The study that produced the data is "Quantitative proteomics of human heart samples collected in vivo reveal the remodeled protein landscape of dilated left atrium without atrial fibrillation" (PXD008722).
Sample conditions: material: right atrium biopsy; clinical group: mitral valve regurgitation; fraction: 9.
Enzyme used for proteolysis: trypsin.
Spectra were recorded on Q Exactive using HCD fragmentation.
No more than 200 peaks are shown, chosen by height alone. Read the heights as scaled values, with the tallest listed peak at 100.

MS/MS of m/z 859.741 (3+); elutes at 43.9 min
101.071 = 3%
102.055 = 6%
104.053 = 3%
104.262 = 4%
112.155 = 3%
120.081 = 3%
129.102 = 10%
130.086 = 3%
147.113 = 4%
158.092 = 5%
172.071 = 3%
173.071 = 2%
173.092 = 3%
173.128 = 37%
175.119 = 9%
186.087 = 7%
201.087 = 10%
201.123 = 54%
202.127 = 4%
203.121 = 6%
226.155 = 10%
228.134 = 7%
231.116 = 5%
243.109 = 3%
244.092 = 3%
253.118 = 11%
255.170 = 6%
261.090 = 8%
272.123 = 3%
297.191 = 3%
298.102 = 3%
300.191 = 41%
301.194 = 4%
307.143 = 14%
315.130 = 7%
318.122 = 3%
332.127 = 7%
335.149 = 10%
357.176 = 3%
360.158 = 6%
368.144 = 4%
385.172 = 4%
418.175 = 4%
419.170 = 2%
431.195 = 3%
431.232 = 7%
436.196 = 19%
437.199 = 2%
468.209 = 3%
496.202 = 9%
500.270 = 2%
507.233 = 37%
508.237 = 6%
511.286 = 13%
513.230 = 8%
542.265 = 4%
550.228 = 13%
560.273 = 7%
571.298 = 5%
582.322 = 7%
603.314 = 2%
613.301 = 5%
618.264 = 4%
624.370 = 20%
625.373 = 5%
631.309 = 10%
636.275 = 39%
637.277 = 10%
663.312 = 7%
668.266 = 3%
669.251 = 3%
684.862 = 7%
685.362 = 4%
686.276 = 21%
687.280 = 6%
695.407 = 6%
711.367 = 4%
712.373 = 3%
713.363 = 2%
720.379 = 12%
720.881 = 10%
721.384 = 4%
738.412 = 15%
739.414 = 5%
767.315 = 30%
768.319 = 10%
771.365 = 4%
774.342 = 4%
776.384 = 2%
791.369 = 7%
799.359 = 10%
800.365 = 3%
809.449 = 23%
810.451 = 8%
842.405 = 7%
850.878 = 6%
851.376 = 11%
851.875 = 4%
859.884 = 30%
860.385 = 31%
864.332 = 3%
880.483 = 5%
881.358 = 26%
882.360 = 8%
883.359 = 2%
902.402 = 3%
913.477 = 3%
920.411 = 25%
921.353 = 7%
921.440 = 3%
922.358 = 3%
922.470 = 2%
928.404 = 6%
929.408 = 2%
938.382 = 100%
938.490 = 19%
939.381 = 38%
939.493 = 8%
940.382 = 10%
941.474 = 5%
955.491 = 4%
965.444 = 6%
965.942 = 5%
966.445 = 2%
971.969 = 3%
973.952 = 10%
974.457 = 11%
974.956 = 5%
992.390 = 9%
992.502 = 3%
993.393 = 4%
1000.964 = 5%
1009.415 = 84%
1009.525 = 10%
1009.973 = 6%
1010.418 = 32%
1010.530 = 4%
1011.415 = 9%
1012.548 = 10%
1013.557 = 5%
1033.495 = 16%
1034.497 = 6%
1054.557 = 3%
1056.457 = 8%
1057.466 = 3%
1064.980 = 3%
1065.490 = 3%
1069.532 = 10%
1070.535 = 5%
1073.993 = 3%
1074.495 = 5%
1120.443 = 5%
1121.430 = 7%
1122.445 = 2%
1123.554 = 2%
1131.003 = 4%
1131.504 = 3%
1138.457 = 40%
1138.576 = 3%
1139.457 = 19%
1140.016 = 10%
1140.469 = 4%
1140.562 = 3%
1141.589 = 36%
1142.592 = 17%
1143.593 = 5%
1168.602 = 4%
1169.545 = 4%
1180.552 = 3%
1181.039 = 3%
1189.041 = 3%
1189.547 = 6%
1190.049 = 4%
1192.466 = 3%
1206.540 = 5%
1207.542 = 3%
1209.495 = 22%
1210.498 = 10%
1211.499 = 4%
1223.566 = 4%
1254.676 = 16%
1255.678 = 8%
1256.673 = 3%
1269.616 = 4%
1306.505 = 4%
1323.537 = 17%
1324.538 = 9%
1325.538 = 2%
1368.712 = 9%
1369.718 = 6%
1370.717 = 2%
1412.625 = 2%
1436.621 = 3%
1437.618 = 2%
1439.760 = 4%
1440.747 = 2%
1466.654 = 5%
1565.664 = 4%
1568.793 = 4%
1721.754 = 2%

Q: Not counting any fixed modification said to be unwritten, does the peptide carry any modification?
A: Yep: carbamidomethylation on C23.

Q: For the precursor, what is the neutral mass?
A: That works out to 2576.201 Da: (m/z − 1.00728) × 3.

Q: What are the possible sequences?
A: SLVMEAPKGVEINAEAGNMEATC(cam)R
ID confidence: 99%

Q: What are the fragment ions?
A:
102.055: E immonium
104.053: M immonium
158.092: y1-NH3
172.071: internal-GN
173.092: internal-AT
173.128: a2
175.119: y1
186.087: internal-NA
201.087: internal-EA
201.123: b2
202.127: b2 isotope
203.121: internal-VM-CO
226.155: internal-PK
228.134: internal-IN
231.116: internal-VM
243.109: internal-AGN
261.090: internal-ME
272.123: internal-AEA
297.191: internal-APK
300.191: b3
301.194: b3 isotope
315.130: internal-NAE
318.122: y2-NH3
332.127: internal-MEA
335.149: y2
357.176: internal-EIN
360.158: internal-VME
419.170: y3-NH3
431.195: internal-VMEA
431.232: b4
436.196: y3
437.199: y3 isotope
496.202: y9-H2O^2+
507.233: y4
508.237: y4 isotope
511.286: internal-PKGVE
542.265: b5-H2O
560.273: b5
571.298: b11^2+
603.314: a6
613.301: b6-H2O
618.264: y5-H2O
624.370: internal-PKGVEI
625.373: internal-PKGVEI isotope
631.309: b6
636.275: y5
637.277: y5 isotope
684.862: b13^2+
685.362: b13^2+ isotope
720.379: b14^2+
720.881: b14^2+ isotope
721.384: b14^2+ 2nd isotope
767.315: y6
768.319: y6 isotope
776.384: b15-NH3^2+
864.332: y7-NH3
881.358: y7
882.360: y7 isotope
883.359: y7 2nd isotope
913.477: b9
921.353: y8-NH3
922.358: y8-NH3 isotope
938.382: y8
939.381: y8 isotope
940.382: y8 2nd isotope
965.444: y18-NH3^2+
965.942: y18-NH3^2+ isotope
966.445: y18-NH3^2+ 2nd isotope
973.952: y18^2+
974.457: y18^2+ isotope
974.956: y18^2+ 2nd isotope
992.390: y9-NH3
993.393: y9-NH3 isotope
1000.964: y19-NH3^2+
1009.415: y9
1010.418: y9 isotope
1011.415: y9 2nd isotope
1012.548: b10
1013.557: b10 isotope
1064.980: y20-H2O^2+
1065.490: y20-H2O^2+ isotope
1073.993: y20^2+
1074.495: y20^2+ isotope
1120.443: y10-H2O
1121.430: y10-NH3
1131.003: y21-NH3^2+
1131.504: y21-NH3^2+ isotope
1138.457: y10
1139.457: y10 isotope
1140.469: y10 2nd isotope
1141.589: b11
1142.592: b11 isotope
1143.593: b11 2nd isotope
1189.041: y22^2+
1189.547: y22^2+ isotope
1190.049: y22^2+ 2nd isotope
1192.466: y11-NH3
1209.495: y11
1210.498: y11 isotope
1211.499: y11 2nd isotope
1254.676: b12
1255.678: b12 isotope
1256.673: b12 2nd isotope
1306.505: y12-NH3
1323.537: y12
1324.538: y12 isotope
1325.538: y12 2nd isotope
1368.712: b13
1369.718: b13 isotope
1370.717: b13 2nd isotope
1436.621: y13
1437.618: y13 isotope
1439.760: b14
1565.664: y14
1568.793: b15
1721.754: y16